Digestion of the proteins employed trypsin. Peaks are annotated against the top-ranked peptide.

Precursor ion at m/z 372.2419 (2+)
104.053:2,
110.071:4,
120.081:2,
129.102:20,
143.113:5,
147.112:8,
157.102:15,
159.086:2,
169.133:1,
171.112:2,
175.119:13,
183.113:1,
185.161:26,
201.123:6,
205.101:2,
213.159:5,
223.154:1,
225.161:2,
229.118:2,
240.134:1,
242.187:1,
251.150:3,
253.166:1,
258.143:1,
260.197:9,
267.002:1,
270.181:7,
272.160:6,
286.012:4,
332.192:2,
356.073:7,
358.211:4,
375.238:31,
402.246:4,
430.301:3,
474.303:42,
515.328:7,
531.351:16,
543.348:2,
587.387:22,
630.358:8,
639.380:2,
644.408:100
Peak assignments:
175.119 → y1
375.238 → y3
474.303 → y4
587.387 → y5
644.408 → y6
270.181 → b3
358.211 → y3-NH3
129.102 → a2
242.187 → a3
171.112 → int GL
183.113 → int SI-H2O
201.123 → int SI
213.159 → int LV
Top hit: VGLVSIR
Posterior probability: 99%
PTMs: none | Theoretical neutral mass: 742.4701 Da | Intensity explained: 63% | Backbone bonds with an ion: 5 of 6 | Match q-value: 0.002 | Order not shown by the fragments: S5-I6